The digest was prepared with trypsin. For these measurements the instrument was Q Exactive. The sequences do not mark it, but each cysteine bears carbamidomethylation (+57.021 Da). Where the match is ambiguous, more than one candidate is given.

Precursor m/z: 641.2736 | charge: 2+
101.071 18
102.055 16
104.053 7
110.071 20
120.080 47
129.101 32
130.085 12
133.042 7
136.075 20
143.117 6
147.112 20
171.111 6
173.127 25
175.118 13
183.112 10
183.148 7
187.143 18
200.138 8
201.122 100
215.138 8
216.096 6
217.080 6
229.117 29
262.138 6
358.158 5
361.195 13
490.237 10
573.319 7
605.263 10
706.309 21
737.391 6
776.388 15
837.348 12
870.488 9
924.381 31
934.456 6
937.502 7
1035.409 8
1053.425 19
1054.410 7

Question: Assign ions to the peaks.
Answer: 201.12 a2, 924.38 y7, 229.12 b2, 706.31 y5, 1053.43 y8, 102.06 immonium E, 175.12 y1, 361.20 y2, 837.35 y6, 490.24 y3, 605.26 y4, 1035.41 y8-H2O, 104.05 immonium M, 217.08 int(ES), 358.16 b3

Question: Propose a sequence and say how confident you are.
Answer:
  DLESMTDEWR (confidence 99%)

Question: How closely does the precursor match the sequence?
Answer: Calculation gives m/z 641.2744, hence an error of -1.3 ppm.